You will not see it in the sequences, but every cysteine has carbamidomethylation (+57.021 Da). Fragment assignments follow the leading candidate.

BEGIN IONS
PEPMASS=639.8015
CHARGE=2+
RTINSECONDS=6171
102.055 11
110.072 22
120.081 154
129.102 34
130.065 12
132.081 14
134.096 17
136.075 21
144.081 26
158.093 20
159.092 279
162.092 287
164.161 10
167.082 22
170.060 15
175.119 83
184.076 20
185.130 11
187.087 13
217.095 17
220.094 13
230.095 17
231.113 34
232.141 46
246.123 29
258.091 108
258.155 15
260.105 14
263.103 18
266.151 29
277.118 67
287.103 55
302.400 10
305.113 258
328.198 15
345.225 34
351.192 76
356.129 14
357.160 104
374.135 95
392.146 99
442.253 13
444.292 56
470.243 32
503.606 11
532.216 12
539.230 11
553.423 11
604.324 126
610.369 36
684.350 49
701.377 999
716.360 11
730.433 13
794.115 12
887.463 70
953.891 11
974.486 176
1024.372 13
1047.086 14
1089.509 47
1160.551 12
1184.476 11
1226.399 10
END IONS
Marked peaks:
  120.081 immonium F
  158.093 y1-NH3
  159.092 immonium W
  162.092 a1
  175.119 y1
  230.095 PC-CO internal
  232.141 y2
  258.091 PC internal
  260.105 CV internal
  277.118 a2
  287.103 b2-H2O
  305.113 b2
  328.198 y3-NH3
  345.225 y3
  351.192 y6^2
  357.160 PCV internal
  374.135 b3-H2O
  392.146 b3
  444.292 y4
  470.243 PCVL internal
  604.324 y5
  684.350 y6-NH3
  701.377 y6
  887.463 y7
  974.486 y8
  1089.509 y9
Candidates:
1. [Acetyl]-FDSWPCVLGR (99%)
PTMs: acetylation on the N-terminus
Formula: C58H83N15O16S
Theoretical neutral mass: 1277.5863 Da
Mass error: +1.7 ppm
Matched intensity: 84%
Bonds covered: 9 of 9
Species: Homo sapiens
Residues whose order the peaks leave open: none

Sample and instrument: The specimen is from Homo sapiens. Protease used: trypsin. The spectra were recorded with HCD fragmentation.